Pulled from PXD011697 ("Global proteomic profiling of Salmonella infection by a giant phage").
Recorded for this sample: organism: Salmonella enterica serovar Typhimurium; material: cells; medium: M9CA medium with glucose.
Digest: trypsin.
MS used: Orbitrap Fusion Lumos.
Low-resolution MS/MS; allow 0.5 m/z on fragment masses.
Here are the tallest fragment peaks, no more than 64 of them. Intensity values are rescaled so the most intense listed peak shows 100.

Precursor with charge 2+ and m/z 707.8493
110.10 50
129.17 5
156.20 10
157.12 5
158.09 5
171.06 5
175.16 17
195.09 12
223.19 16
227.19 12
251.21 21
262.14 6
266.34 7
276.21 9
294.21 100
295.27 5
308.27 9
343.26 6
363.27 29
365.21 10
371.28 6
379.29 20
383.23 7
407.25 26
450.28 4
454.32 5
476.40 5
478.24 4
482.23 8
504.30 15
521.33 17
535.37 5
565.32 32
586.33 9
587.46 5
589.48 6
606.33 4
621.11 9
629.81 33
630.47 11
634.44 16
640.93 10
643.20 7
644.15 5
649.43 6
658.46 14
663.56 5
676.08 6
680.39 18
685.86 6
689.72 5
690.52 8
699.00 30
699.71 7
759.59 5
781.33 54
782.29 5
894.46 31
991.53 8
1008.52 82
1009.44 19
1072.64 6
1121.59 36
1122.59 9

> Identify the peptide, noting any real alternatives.
VGHLNLTDSDTSR [99%]

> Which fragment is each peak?
110.10 H immonium | 129.17 a2 | 158.09 y1-17 | 175.16 y1 | 262.14 y2 | 266.34 a3 | 276.21 b3-18 | 294.21 b3 | 363.27 y3 | 379.29 a4 | 407.25 b4 | 478.24 y4 | 504.30 b5-17 | 521.33 b5 | 565.32 y5 | 606.33 a6 | 621.11 b12^2 or y11-18^2 | 629.81 y11^2 | 634.44 b6 | 658.46 y12^2 | 680.39 y6 | 699.00 precursor-18^2 | 781.33 y7 | 782.29 y7 M+1 | 894.46 y8 | 991.53 y9-17 | 1008.52 y9 | 1009.44 y9 M+1 | 1121.59 y10 | 1122.59 y10 M+1